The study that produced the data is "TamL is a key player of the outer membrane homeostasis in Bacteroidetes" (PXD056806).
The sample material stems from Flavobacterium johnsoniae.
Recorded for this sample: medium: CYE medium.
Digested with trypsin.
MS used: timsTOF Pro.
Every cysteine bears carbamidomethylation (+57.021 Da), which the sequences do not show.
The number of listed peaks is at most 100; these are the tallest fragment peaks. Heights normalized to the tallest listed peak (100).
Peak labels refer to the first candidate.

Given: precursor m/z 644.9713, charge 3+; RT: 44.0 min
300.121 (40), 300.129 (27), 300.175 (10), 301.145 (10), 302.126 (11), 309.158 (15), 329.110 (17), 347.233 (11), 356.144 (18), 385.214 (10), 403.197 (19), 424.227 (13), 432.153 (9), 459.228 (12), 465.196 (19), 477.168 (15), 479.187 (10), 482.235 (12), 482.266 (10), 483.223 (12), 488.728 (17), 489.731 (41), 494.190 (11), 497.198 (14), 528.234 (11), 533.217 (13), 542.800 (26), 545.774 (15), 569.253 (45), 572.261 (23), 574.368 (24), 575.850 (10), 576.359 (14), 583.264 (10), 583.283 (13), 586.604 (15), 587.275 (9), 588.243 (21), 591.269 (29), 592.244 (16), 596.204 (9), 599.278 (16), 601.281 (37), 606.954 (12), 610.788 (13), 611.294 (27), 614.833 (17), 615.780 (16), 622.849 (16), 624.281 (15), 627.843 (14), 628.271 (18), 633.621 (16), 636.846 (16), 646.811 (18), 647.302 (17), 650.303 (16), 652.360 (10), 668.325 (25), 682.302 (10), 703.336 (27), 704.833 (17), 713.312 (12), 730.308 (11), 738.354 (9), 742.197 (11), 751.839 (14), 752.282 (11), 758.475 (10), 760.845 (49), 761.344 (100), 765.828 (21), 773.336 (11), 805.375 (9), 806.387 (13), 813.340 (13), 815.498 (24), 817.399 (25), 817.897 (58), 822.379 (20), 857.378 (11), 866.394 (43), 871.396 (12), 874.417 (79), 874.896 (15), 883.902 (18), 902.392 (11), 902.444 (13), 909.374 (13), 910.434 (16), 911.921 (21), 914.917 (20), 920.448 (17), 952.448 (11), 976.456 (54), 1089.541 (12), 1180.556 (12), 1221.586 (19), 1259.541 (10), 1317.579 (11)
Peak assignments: 569.253 is y5; 668.325 is y6 +V; 805.375 is y7 +H; 403.197 is y7++; 976.456 is y9 +GN; 488.728 is y9++; 1089.541 is y10 +I; 610.788 is y11++ +M; 703.336 is y13++ +NA; 760.845 is y14++ +D; 817.399 is y15++ +L; 874.417 is y16++ +N; 606.954 is y17+++ +A; 300.129 is b3 +NAN; 528.234 is b5 +LD; 713.312 is b7 +NA; 301.145 is y3-H2O; 465.196 is y4-NH3; 650.303 is y6-H2O; 902.392 is y8-NH3; 751.839 is y14-H2O++; 624.281 is b6-H2O; 432.153 is int. DNAM
Potential peptides:
#1 NANLDNAMIGNHVSYDGK | 99%
Modifications: none; Theoretical neutral mass: 1931.8796 Da; Precursor mass error: +6.5 ppm; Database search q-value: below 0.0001